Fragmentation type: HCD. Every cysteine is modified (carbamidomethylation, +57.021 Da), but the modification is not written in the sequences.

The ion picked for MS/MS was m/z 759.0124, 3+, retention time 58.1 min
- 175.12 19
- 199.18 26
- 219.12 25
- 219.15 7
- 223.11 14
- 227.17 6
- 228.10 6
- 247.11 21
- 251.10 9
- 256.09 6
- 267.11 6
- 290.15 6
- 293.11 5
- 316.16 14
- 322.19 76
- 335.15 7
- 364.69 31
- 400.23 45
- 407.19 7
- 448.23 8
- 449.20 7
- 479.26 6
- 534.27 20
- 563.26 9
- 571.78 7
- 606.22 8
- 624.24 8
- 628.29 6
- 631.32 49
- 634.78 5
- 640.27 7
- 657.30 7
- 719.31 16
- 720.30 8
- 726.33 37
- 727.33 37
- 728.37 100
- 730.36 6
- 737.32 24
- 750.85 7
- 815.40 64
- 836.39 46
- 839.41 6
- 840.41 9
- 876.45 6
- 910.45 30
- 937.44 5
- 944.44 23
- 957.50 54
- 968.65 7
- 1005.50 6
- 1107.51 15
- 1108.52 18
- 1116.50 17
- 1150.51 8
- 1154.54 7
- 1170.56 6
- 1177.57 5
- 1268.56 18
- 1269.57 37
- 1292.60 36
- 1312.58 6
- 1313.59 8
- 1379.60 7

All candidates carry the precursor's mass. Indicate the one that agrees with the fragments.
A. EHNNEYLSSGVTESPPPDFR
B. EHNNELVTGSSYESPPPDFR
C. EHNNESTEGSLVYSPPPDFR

Which one? B, EHNNELVTGSSYESPPPDFR. Matched b and y ions by option: 11 for A, 15 for B and 10 for C.

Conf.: 99%
Explained peaks: 175.12 [y1], 223.11 [internal-SY-28], 251.10 [internal-SY], 267.11 [b2], 293.11 [internal-YE], 316.16 [y5(2+)], 322.19 [y2], 364.69 [y6(2+)], 534.27 [y4], 606.22 [b5-18], 624.24 [b5], 631.32 [y5], 657.30 [b12-18(2+)], 719.31 [b6-18], 728.37 [y6], 737.32 [b6], 815.40 [y7], 836.39 [b7], 937.44 [b8], 944.44 [y8], 1107.51 [y9], 1108.52 [y9 13C], 1150.51 [b11-18], 1313.59 [b12-18]